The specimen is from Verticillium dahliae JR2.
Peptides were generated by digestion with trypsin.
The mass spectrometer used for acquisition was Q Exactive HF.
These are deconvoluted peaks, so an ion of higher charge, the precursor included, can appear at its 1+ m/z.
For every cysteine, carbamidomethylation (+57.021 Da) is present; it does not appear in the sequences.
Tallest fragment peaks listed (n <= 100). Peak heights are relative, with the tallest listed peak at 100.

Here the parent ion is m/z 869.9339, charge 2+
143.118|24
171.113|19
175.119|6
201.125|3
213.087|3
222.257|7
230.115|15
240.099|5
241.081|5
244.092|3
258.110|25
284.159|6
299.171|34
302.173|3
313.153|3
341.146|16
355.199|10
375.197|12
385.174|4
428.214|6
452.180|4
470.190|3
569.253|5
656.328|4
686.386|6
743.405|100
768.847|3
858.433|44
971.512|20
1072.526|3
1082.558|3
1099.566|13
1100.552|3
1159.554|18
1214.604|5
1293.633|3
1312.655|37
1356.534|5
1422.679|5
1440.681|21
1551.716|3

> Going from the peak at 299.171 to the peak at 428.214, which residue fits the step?
Peak-to-peak difference 129.043; matches glutamate (E), residue mass 129.043.

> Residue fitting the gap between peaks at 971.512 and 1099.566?
Peak-to-peak difference 128.054; matches glutamine (Q), residue mass 128.059.

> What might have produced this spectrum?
{"AVQEPDQLDGPTLAER": "99%"}

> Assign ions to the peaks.
175.119	y1
375.197	y3
686.386	y6
743.405	y7
858.433	y8
971.512	y9
1099.566	y10
1214.604	y11
656.328	y12^2
1440.681	y13
171.113	b2
299.171	b3
428.214	b4
1082.558	y10-NH3
1293.633	y12-H2O
1422.679	y13-H2O
1551.716	y14-NH3
143.118	a2
213.087	internal-PD
230.115	internal-QE-CO
240.099	internal-QE-H2O
244.092	internal-DQ
258.110	internal-QE
341.146	internal-PDQ
470.190	internal-QEPD
569.253	internal-PDQLD

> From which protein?
coproporphyrinogen oxidase (BJF96_g1242, A0A2J8FTW5), residues 77 to 92.